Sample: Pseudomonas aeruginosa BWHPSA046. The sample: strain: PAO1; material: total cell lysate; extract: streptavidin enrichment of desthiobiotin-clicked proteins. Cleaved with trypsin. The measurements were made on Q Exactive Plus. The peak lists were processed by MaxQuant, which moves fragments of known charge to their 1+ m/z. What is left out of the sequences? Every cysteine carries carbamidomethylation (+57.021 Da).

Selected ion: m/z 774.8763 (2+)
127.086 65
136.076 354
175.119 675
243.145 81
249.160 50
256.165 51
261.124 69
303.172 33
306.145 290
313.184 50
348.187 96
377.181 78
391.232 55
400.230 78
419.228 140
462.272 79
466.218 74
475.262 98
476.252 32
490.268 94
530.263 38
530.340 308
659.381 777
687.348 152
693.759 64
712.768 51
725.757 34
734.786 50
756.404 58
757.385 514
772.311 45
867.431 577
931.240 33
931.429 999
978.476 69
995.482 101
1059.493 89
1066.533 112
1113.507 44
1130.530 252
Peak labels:
- 136.076: imm(Y)
- 175.119: y1
- 306.145: b3
- 313.184: int(LAQ)
- 391.232: a4
- 419.228: b4
- 462.272: a5
- 466.218: y8++
- 475.262: y4
- 476.252: int(YLAQ)
- 490.268: b5
- 687.348: y6
- 867.431: y8-CH4SO
- 931.429: y8
- 1059.493: y9
- 1066.533: y10-CH4SO
- 1113.507: y10-NH3
- 1130.530: y10
Leading candidate: AAYLAQPM[+15.9949]PDATQR (99%)
Modifications: oxidation on M8
Mass error: -1.4 ppm
Explained intensity: 60%
Cleavages seen: 7 of 13
Protein: Probable coniferyl aldehyde dehydrogenase (calB, Q9I6C8)
Organism: Pseudomonas aeruginosa
Neutral mass: 1547.738 Da
Residues the ladder does not order: A1-Y3, P7-M8, P9-D10, A11-Q13